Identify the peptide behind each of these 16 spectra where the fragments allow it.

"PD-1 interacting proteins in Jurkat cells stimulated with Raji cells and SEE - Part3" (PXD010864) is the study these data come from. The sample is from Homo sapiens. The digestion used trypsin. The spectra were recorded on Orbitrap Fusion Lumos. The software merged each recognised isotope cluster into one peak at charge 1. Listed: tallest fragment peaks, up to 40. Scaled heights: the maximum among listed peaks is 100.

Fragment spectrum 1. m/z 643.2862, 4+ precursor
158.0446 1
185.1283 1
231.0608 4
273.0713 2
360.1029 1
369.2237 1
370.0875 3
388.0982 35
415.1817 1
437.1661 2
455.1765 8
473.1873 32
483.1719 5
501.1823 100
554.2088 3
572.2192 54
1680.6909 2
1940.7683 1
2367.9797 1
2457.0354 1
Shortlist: none found

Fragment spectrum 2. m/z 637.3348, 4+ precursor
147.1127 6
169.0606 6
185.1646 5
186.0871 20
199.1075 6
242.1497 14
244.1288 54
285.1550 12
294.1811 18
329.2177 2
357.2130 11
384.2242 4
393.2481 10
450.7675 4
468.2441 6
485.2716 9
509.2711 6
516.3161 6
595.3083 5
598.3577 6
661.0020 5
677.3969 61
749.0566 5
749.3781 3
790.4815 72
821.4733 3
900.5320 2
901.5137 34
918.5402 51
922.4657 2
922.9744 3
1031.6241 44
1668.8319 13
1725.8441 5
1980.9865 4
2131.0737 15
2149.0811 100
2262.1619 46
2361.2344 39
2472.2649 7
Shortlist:
1. GQVLPAHTLLNTVDVELIYEGVK and a calcium ion in place of two protons (+37.947 Da), position not fixed by the fragments	40%
2. another sequence or form	60%
Ions assigned: 147.1127 = y1, 169.0606 = b2-NH3, 186.0871 = b2, 285.1550 = b3, 595.3083 = y5, 661.0020 = y17 3+, 749.3781 = b14 2+, 821.4733 = y7, 922.4657 = y16 2+, 922.9744 = y16 2+ M+1, 1725.8441 = b16, 1980.9865 = y17, 2131.0737 = y19-H2O, 2149.0811 = y19, 2262.1619 = y20, 2361.2344 = y21, 2472.2649 = y22-NH3

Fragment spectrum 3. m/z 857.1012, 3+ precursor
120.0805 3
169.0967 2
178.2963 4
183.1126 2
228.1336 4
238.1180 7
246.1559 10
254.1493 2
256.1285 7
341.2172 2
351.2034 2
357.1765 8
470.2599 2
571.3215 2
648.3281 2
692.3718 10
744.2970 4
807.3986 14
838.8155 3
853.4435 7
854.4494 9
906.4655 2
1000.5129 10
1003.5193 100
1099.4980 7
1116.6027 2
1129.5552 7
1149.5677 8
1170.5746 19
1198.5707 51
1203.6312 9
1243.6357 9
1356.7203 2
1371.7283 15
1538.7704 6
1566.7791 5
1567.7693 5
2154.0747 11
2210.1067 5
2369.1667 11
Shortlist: not identified

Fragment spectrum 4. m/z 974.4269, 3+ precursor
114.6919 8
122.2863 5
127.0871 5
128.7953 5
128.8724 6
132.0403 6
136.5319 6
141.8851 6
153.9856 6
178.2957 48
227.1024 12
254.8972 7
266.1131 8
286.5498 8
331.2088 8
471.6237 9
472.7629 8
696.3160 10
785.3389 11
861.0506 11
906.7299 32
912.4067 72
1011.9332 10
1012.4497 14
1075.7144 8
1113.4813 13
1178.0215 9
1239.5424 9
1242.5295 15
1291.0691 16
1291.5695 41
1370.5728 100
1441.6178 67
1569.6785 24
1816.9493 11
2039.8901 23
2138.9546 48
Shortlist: no peptide assigned

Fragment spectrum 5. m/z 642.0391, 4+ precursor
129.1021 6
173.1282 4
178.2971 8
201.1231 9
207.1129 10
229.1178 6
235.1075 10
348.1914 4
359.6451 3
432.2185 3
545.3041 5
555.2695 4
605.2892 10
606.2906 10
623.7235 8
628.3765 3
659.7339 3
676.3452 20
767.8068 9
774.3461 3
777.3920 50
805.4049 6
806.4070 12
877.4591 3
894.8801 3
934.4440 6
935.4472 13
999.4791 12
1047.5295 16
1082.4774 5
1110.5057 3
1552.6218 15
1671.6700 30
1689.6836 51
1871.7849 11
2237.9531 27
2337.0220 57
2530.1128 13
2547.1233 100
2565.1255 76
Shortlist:
1. EVVAGSHELGQDYEHVTMLQER with a calcium ion in place of two protons (+37.947 Da); the site is not settled	40%
2. another sequence or form	60%
Ions assigned: 201.1231 = a2, 229.1178 = b2, 432.2185 = y3, 545.3041 = y4, 676.3452 = y5, 767.8068 = b14-H2O 2+, 777.3920 = y6, 894.8801 = b16 2+, 1552.6218 = b14, 1671.6700 = b15-H2O, 1689.6836 = b15, 1871.7849 = b17-H2O, 2237.9531 = y19, 2337.0220 = y20, 2565.1255 = prec

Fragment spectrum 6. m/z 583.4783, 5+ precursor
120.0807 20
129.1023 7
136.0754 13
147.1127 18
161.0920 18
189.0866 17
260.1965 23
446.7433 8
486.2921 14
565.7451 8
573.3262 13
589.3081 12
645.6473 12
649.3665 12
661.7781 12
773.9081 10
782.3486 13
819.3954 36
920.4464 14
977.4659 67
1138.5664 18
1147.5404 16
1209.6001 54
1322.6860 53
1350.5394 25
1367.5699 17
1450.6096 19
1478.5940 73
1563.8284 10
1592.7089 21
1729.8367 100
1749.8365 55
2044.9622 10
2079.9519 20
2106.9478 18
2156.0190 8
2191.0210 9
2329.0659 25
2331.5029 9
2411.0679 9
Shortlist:
1. AGTFQAFEQFGQQLLAHGHYASPEIK and a calcium ion in place of two protons (+37.947 Da), position not fixed by the fragments	40%
2. another sequence or form	60%
Ions assigned: 120.0807 = F immonium, 129.1023 = y1-H2O, 136.0754 = Y immonium, 147.1127 = y1, 260.1965 = y2, 486.2921 = y4, 573.3262 = y5, 773.9081 = y14-NH3 2+, 1138.5664 = y10, 1209.6001 = y11, 1322.6860 = y12, 1350.5394 = b12, 1450.6096 = a13, 1478.5940 = b13, 1563.8284 = y14, 2106.9478 = b19, 2191.0210 = y19, 2411.0679 = b22-NH3

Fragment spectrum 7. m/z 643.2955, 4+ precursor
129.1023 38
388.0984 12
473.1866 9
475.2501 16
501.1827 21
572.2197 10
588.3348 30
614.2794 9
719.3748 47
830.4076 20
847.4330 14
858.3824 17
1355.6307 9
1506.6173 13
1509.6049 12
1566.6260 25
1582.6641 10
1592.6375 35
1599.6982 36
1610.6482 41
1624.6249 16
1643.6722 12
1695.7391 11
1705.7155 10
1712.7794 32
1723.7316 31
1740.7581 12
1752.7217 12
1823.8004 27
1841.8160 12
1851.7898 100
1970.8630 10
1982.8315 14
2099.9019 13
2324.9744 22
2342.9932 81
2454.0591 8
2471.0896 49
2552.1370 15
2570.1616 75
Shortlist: unidentified

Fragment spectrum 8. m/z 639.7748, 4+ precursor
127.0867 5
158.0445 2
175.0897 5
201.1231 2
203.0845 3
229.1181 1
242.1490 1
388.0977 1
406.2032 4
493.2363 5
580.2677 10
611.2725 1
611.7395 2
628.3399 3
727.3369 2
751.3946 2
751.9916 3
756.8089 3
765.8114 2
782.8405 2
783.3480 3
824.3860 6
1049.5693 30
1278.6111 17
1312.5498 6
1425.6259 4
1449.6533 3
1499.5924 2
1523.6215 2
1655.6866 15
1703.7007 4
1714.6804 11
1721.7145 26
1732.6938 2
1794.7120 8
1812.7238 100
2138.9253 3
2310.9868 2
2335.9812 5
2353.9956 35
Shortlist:
1. AMTDTFTLQAHDQFSPFSSSSGR plus a calcium ion in place of two protons (+37.947 Da), site not determined	40%
2. another sequence or form	60%
Ions assigned: 175.0897 = a2, 203.0845 = b2, 242.1490 = int(LQ), 406.2032 = y4, 493.2363 = y5, 580.2677 = y6, 727.3369 = y7, 824.3860 = y8, 1714.6804 = b15-H2O, 1732.6938 = b15, 1812.7238 = b16-NH3, 2335.9812 = y21-H2O, 2353.9956 = y21

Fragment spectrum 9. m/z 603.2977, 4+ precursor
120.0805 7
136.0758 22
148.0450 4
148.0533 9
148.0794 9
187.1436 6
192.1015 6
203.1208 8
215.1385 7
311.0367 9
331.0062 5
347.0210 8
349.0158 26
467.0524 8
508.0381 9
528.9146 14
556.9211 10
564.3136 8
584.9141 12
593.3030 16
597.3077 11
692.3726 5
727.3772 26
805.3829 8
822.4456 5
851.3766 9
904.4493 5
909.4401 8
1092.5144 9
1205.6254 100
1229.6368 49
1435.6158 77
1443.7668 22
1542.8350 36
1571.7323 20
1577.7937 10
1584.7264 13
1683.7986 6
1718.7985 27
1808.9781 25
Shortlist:
1. HVEVQVFGDH[+57.0215]HGNAVYLFER	20%
2. HVEVQVFGDHH[+57.0215]GNAVYLFER	15%
3. another sequence or form	65%
Ions assigned, assuming the first: 120.0805 = F immonium, 136.0758 = Y immonium, 528.9146 = b14 3+, 564.3136 = y4, 593.3030 = b5, 692.3726 = b6, 727.3772 = y5, 909.4401 = y15 2+, 1571.7323 = y13, 1584.7264 = b14, 1683.7986 = b15, 1718.7985 = y14

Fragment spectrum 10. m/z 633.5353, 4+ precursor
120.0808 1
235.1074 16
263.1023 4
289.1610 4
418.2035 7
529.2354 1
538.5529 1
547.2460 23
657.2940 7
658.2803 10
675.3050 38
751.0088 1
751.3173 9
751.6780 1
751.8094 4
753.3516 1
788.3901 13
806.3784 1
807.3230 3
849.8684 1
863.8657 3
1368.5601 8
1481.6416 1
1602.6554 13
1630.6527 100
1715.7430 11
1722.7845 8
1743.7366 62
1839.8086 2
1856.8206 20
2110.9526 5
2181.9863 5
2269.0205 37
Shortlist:
1. DFSALESQLQDTQELLQEENR with a calcium ion in place of two protons (+37.947 Da); the site is not settled	40%
2. another sequence or form	60%
Ions assigned: 120.0808 = F immonium, 235.1074 = a2, 263.1023 = b2, 289.1610 = y2, 418.2035 = y3, 529.2354 = y4-H2O, 547.2460 = y4, 657.2940 = y5-H2O, 658.2803 = y5-NH3, 675.3050 = y5, 788.3901 = y6, 1602.6554 = a14, 1630.6527 = b14, 1715.7430 = a15, 1743.7366 = b15, 1839.8086 = b16-NH3, 1856.8206 = b16, 2110.9526 = y17, 2181.9863 = y18, 2269.0205 = y19

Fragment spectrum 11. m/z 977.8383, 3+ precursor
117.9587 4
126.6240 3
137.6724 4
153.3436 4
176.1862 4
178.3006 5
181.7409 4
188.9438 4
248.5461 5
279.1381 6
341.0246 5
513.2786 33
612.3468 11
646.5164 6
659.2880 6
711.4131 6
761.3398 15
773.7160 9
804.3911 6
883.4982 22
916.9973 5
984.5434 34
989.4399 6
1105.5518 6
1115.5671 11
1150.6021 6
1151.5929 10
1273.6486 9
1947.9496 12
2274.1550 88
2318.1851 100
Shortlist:
1. VGSAADIPINISETDLSLLTATVVPPSGR + a calcium ion in place of two protons (+37.947 Da) (site open)	40%
2. another sequence or form	60%
Ions assigned: 513.2786 = y5, 612.3468 = y6, 711.4131 = y7, 883.4982 = y9, 984.5434 = y10, 1150.6021 = y22-H2O 2+, 1273.6486 = y24 2+, 1947.9496 = b19, 2318.1851 = y22

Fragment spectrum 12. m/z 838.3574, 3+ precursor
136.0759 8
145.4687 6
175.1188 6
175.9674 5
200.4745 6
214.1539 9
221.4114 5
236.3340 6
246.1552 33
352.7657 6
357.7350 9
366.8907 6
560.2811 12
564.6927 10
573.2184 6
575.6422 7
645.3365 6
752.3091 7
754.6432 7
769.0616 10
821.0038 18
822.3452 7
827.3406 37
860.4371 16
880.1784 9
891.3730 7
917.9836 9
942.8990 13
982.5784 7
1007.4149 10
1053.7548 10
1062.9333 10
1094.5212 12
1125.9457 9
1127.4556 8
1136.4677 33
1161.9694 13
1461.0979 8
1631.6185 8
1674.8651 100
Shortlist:
1. QLEEEKNSLQEQQEEEEEAR, carrying a calcium ion in place of two protons (+37.947 Da) at an undetermined site	40%
2. another sequence or form	60%
Ions assigned: 175.1188 = y1, 214.1539 = a2, 246.1552 = y2, 891.3730 = y7, 942.8990 = y15 2+, 1007.4149 = y16 2+, 1062.9333 = y17-H2O 2+, 1125.9457 = b18-NH3 2+, 1127.4556 = y18-H2O 2+, 1136.4677 = y18 2+

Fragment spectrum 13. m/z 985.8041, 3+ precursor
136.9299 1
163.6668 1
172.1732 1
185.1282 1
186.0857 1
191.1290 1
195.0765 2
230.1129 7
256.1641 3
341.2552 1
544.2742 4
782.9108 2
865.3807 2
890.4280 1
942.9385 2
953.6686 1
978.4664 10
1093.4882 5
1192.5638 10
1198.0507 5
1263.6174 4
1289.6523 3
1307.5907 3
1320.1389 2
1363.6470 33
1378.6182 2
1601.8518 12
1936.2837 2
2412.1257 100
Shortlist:
1. TQSNLPTSLEGLSNLADVDLSC[+57.0215]NDLTR with a sodium ion in place of a proton (+21.982 Da); the site is not settled	40%
2. another sequence or form	60%
Ions assigned: 185.1282 = int(LA), 230.1129 = b2, 544.2742 = b5, 865.3807 = y7, 978.4664 = y8, 1093.4882 = y9, 1192.5638 = y10, 1198.0507 = y22-NH3 2+, 1263.6174 = b12, 1307.5907 = y11, 1320.1389 = y24 2+, 1363.6470 = y25 2+, 1378.6182 = y12, 2412.1257 = y22

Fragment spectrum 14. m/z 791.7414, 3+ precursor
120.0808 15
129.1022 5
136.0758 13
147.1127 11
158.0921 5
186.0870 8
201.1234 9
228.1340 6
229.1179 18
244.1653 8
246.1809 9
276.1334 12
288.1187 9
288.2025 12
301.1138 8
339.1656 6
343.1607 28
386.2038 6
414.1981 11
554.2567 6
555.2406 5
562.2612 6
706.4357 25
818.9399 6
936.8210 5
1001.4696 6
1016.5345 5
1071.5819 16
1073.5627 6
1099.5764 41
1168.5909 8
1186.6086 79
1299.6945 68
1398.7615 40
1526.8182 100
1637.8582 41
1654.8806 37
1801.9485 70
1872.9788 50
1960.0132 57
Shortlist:
1. LDNASAFQGAVISPHYDS[+27.9949]LLVK	50%
2. LDNASAFQGAVIS[+27.9949]PHYDSLLVK	35%
3. another sequence or form	15%
Ions assigned, assuming the first: 120.0808 = F immonium, 129.1022 = y1-H2O, 136.0758 = Y immonium, 147.1127 = y1, 158.0921 = int(NA-CO), 186.0870 = int(NA), 201.1234 = a2, 228.1340 = int(GAV), 229.1179 = b2, 246.1809 = y2, 276.1334 = int(FQ), 301.1138 = int(DNA), 343.1607 = b3, 386.2038 = a4, 414.1981 = b4, 554.2567 = b6-H2O, 555.2406 = b6-NH3, 818.9399 = y15-H2O 2+, 1099.5764 = y9, 1168.5909 = y10-H2O, 1186.6086 = y10, 1299.6945 = y11, 1398.7615 = y12, 1526.8182 = y14, 1637.8582 = y15-NH3, 1654.8806 = y15, 1801.9485 = y16, 1872.9788 = y17, 1960.0132 = y18

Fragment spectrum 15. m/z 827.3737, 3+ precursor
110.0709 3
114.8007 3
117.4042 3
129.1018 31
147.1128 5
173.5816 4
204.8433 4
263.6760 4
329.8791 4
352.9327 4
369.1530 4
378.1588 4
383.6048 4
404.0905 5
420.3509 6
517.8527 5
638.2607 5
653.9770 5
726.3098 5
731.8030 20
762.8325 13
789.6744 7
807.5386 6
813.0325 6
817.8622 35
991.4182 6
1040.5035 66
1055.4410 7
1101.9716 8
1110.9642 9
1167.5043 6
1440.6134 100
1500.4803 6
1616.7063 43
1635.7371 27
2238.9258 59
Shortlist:
1. LKEQSIFGDHRDEEEETHMK with a sodium ion in place of a proton (+21.982 Da) (unlocalised)	40%
2. another sequence or form	60%
Ions assigned: 110.0709 = H immonium, 129.1018 = y1-H2O, 147.1128 = y1, 789.6744 = y19 3+, 991.4182 = y16 2+, 1040.5035 = b9, 1055.4410 = y17 2+, 1110.9642 = y18-H2O 2+, 1167.5043 = b19 2+, 1440.6134 = y11, 2238.9258 = y18

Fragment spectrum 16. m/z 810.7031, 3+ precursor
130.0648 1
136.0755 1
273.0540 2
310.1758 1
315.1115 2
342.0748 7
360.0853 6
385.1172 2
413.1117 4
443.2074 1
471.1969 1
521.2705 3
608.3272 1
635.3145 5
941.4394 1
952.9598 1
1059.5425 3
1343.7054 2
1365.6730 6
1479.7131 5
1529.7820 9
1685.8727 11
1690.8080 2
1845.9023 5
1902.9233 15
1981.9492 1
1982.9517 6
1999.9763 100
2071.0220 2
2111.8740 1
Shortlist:
1. C[+39.9949]ESAPGC[+57.0215]GVWQRPVIDNPNYK	75%
2. another sequence or form	25%
Ions assigned: 136.0755 = Y immonium, 273.0540 = b2, 310.1758 = y2, 315.1115 = int(PGC[+57.0215]), 342.0748 = b3-H2O, 360.0853 = b3, 413.1117 = b4-H2O, 521.2705 = y4, 608.3272 = y10 2+, 635.3145 = y5, 1059.5425 = y9, 1343.7054 = y11, 1529.7820 = y12, 1685.8727 = y14, 1845.9023 = y15, 1902.9233 = y16, 1981.9492 = y17-H2O, 1982.9517 = y17-NH3, 1999.9763 = y17, 2071.0220 = y18